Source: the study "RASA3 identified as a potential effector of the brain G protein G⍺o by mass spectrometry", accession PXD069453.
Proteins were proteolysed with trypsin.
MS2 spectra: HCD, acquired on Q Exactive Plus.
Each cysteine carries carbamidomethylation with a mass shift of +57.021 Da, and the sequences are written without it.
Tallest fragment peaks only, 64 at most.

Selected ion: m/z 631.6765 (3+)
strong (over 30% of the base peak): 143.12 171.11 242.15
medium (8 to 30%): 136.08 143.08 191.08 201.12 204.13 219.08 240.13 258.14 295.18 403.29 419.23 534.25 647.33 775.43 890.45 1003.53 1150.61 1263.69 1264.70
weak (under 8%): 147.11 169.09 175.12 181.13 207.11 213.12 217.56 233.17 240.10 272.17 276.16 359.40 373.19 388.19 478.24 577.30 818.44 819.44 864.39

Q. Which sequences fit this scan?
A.
  GLSMLQLFIDKLDSQGK, probability 0.99

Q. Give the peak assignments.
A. 147.11 [y1], 204.13 [y2], 419.23 [y4], 534.25 [y5], 647.33 [y6], 775.43 [y7], 890.45 [y8], 1003.53 [y9], 1150.61 [y10], 1263.69 [y11], 818.44 [y14(2+)], 171.11 [b2], 258.14 [b3], 240.13 [b3-18], 143.12 [a2], 191.08 [int SM-28], 201.12 [int LS], 219.08 [int SM], 242.15 [int LQ], 373.19 [int MLQ], 1264.70 [y11 iso1]

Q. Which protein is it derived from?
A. Glomulin (Glmn, Q8BZM1), residues 383 to 399.